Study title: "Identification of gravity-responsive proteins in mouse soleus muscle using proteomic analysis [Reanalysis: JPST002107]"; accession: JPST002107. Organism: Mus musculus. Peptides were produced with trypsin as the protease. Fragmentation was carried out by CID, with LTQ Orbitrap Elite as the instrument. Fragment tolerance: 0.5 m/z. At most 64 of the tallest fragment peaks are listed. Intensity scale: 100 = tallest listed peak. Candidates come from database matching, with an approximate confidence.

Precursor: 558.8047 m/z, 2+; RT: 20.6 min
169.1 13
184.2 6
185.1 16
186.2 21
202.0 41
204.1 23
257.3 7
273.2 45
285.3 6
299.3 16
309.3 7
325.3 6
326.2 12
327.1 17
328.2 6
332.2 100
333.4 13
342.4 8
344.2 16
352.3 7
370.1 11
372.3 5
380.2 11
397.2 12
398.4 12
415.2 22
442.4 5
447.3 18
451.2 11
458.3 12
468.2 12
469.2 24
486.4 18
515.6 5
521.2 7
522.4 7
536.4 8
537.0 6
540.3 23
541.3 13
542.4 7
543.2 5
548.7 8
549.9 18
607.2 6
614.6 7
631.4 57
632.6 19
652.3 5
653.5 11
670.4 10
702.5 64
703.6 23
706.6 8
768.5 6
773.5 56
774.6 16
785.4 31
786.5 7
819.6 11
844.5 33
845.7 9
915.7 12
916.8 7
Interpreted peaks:
- y(2) +K[Carbamidomethyl]K, 332.2
- y(3) +D, 447.3
- y(5) +AL, 631.4
- y(6) +A, 702.5
- y(7) +A, 773.5
- y(8) +A, 844.5
- y(9) +A, 915.7
- y(10)^2 +N, 515.6
- b(2) +SN, 202.0
- b(3) +A, 273.2
- b(4) +A, 344.2
- b(5) +A, 415.2
- b(8) +AAL, 670.4
- b(9) +D, 785.4
- b(2)-18, 184.2
- b(2)-17, 185.1
- b(4)-18, 326.2
- b(4)-17, 327.1
- b(5)-18, 397.2
- b(6)-18, 468.2
- b(6)-17, 469.2
- b(7)-17, 540.3
- b(8)-18, 652.3
- b(9)-17, 768.5
- y(9)^2 or a(6), 458.3
- parent-18^2, 549.9
- y(6) M+1, 703.6
- y(7) M+1, 774.6
- b(9) M+1, 786.5
- y(8) M+1, 845.7
- y(9) M+1, 916.8
Candidate peptides:
1. SNAAAAALDK[Carbamidomethyl]K: weak, 50%
2. SNAAAAALDKK[Carbamidomethyl]: very weak, 25%
3. something unlisted: very weak, 25%
Positional isomers that this scan does not fully resolve.